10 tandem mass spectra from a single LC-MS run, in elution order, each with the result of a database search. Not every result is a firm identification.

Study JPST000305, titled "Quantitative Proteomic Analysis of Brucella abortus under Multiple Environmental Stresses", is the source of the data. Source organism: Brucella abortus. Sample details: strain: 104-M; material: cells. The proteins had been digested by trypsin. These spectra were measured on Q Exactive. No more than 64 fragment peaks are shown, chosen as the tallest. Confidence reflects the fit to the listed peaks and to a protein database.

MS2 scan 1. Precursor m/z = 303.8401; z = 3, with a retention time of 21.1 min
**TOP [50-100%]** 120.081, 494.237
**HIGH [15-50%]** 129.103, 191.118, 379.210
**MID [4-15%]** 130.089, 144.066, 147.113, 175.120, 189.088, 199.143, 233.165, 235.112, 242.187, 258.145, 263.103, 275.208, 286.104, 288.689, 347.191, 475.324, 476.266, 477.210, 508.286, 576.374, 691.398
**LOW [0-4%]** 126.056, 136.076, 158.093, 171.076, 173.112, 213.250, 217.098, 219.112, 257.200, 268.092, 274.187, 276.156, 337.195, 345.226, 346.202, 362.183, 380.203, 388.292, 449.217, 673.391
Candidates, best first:
#1 AFDTSLKK (very high, 99%)
Modifications: none; Theoretical neutral mass: 908.4967 Da; Explained intensity: 57%; Protein: Oxidoreductase, aldo/keto reductase family (BruAb2_0178, Q579R2); Protein positions: 89-96; Neutral mass: 908.498 Da
Peak identities:
imm F 120.081
y1-H2O+ 129.103
y1-NH3+ 130.089
y1+ 147.113
int. TS-H2O 171.076
int. TS 189.088
a2+ 191.118
b2+ 219.112
int. LK 242.187
int. FD 263.103
y2+ 275.208
y5++ 288.689
y6-H2O++ 337.195
y6++ 346.202
y3+ 388.292
y4+ 475.324
y5+ 576.374
y6-H2O+ 673.391
y6+ 691.398

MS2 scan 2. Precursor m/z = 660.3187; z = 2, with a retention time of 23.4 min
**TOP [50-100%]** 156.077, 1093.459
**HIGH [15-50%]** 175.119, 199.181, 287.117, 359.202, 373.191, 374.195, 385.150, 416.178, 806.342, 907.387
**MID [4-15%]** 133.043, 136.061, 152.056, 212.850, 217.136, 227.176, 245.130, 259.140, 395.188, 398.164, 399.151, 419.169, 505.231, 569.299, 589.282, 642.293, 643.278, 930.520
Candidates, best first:
#1 IIGETGC[Carbamidomethyl]TEPSR (high, 90%)
Modifications: carbamidomethylation on C7; Theoretical neutral mass: 1318.6187 Da; Explained intensity: 44%; Protein: Serine acetyltransferase (cysE, Q57CN1); Protein positions: 255-266; Neutral mass: 1318.623 Da
Peak identities:
imm C(cam) 133.043
y1+ 175.119
a2+ 199.181
b2+ 227.176
y3+ 359.202
y7+ 806.342
y8+ 907.387
y10+ 1093.459

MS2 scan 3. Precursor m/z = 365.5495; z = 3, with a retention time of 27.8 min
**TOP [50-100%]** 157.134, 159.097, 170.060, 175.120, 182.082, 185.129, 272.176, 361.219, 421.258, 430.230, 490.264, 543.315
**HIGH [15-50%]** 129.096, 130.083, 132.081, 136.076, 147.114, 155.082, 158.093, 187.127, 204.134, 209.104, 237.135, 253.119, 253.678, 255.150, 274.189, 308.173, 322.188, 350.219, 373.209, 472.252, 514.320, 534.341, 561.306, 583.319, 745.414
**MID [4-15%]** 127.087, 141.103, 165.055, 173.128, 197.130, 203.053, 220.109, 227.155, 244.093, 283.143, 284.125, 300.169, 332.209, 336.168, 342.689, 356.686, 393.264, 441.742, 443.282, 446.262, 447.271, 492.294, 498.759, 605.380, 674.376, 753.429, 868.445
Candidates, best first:
#1 LVHALAESVR (very high, 99%)
Modifications: none; Theoretical neutral mass: 1093.6244 Da; Explained intensity: 34%; Protein: Tryptophan synthase alpha chain (trpA, Q57AF2); Protein positions: 262-271; Neutral mass: 1093.627 Da
Peak identities:
y1-NH3+ 158.093
y1+ 175.120
y2+ 274.189
int. VHA 308.173
int. HAL 322.188
b3-H2O+ 332.209
b3+ 350.219
y3+ 361.219
y7++ 373.209
a4+ 393.264
b4+ 421.258
y8++ 441.742
y4-H2O+ 472.252
y4+ 490.264
b5+ 534.341
y5+ 561.306
b6+ 605.380
y6+ 674.376
y7+ 745.414

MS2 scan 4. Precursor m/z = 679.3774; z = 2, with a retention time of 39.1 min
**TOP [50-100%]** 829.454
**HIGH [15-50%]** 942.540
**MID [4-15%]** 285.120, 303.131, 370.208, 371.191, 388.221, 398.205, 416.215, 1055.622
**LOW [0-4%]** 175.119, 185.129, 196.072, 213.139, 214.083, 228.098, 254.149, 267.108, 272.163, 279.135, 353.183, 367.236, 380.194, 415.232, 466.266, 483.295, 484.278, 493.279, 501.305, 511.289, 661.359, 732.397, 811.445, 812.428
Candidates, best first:
#1 GSSALLPASQAVTR (high, 90%)
Modifications: none; Theoretical neutral mass: 1356.7361 Da; Explained intensity: 84%; Protein: Hypothetical peptidase (BruAb1_1746, Q57BC0); Protein positions: 411-424; Neutral mass: 1356.740 Da
Peak identities:
y1+ 175.119
int. AL 185.129
b3-H2O+ 214.083
int. SAL-H2O 254.149
int. SAL 272.163
b4-H2O+ 285.120
b4+ 303.131
a5+ 388.221
b5-H2O+ 398.205
y8++ 415.232
b5+ 416.215
b6-H2O+ 511.289
y6+ 661.359
y7+ 732.397
y8-H2O+ 811.445
y8-NH3+ 812.428
y8+ 829.454
y9+ 942.540
y10+ 1055.622

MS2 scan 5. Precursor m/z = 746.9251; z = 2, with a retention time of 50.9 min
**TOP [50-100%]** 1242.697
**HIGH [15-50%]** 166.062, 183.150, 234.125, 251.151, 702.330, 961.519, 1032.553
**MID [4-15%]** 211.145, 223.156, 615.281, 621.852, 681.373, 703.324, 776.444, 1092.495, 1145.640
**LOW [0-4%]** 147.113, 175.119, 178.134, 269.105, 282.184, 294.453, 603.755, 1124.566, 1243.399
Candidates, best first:
#1 IHPIAGQGLNLGFR (high, 90%)
Modifications: none; Theoretical neutral mass: 1491.8310 Da; Explained intensity: 67%; Protein: UbiH/COQ6 monooxygenase family (BruAb1_1875, Q57AZ7); Protein positions: 303-316; Neutral mass: 1491.836 Da
Peak identities:
y1+ 175.119
int. PI-CO 183.150
int. PI 211.145
a2+ 223.156
b2+ 251.151
int. PIA 282.184
y12++ 621.852
y7+ 776.444
y9+ 961.519
y10+ 1032.553
y11+ 1145.640
y12+ 1242.697

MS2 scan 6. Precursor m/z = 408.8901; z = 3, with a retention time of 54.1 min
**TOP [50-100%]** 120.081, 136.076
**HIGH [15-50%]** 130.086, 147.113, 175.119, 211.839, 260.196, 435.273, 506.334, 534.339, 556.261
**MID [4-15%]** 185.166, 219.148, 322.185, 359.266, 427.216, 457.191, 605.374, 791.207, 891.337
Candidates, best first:
#1 VPTEEYFVLK (very high, 99%)
Modifications: none; Theoretical neutral mass: 1223.6438 Da; Explained intensity: 70%; Protein: Acyl carrier protein AcpXL (BruAb1_0867, Q57DQ1); Protein positions: 69-78; Neutral mass: 1223.648 Da
Peak identities:
imm F 120.081
y1-NH3+ 130.086
imm Y 136.076
y1+ 147.113
y2+ 260.196
y3+ 359.266
b4+ 427.216
int. PTEE 457.191
y4+ 506.334
b5+ 556.261

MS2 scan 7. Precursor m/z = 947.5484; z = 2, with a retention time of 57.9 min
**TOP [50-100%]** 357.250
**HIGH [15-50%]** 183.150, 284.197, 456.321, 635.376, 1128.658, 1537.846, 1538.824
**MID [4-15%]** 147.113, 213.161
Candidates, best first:
#1 LVAITHMSNTLGTVVPIK (high, 90%)
Modifications: none; Theoretical neutral mass: 1893.0758 Da; Explained intensity: 79%; Protein: Cysteine desulfurase (BruAb1_0943, Q57DH7); Protein positions: 175-192; Neutral mass: 1893.082 Da
Peak identities:
y1+ 147.113
b2+ 213.161
b3+ 284.197
y3+ 357.250
y4+ 456.321
y11+ 1128.658
b15+ 1537.846

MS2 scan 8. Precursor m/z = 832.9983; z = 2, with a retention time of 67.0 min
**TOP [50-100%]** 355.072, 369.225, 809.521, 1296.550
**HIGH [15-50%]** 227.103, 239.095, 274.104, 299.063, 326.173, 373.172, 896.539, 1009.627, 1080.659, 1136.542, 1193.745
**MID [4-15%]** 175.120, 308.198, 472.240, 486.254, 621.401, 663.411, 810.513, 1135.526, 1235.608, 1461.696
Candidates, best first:
#1 VTGDVIALSPPLIIEK (high, 90%)
Modifications: none; Theoretical neutral mass: 1663.9760 Da; Explained intensity: 46%; Protein: Omega-amino acid--pyruvate aminotransferase (BruAb2_0307, Q579E4); Protein positions: 409-424; Neutral mass: 1663.982 Da
Peak identities:
int. TGD 274.104
int. PPL 308.198
b4+ 373.172
b5+ 472.240
int. PPLIIE 663.411
y7+ 809.521
y8+ 896.539
y9+ 1009.627
y10+ 1080.659
y11+ 1193.745

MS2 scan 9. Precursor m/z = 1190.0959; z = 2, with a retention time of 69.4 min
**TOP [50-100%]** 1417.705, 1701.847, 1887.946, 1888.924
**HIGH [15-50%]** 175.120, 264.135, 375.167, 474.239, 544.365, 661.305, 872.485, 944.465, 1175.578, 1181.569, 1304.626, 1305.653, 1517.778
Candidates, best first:
#1 QYTVWGQVIEGMDNVDQIKR (high, 90%)
Modifications: none; Theoretical neutral mass: 2378.1689 Da; Explained intensity: 79%; Protein: Peptidyl-prolyl cis-trans isomerase (BruAb1_1099, Q57D44); Protein positions: 130-149; Neutral mass: 2378.177 Da
Peak identities:
y1+ 175.120
a2+ 264.135
b3-H2O+ 375.167
b4-H2O+ 474.239
y4+ 544.365
b5-NH3+ 661.305
y7+ 872.485
y16++ 944.465
y10+ 1175.578
precursor-NH3++ 1181.569
y11+ 1304.626
y12+ 1417.705
y15+ 1701.847
y16+ 1887.946

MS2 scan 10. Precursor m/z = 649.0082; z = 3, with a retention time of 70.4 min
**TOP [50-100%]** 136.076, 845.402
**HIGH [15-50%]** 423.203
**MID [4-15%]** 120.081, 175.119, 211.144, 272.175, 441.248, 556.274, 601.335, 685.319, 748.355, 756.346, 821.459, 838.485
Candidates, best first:
#1 WLTPILNYVPGASKDEAA (low, 60%)
Neutral mass: 1944.003 Da
Peak identities:
imm Y 136.076
int. PI 211.144
a2+ 272.175
y9++ 423.203
int. PGASK 441.248
int. PGASKD 556.274
int. PILNY 601.335
y8+ 748.355
b7-NH3+ 821.459
b7+ 838.485
y9+ 845.402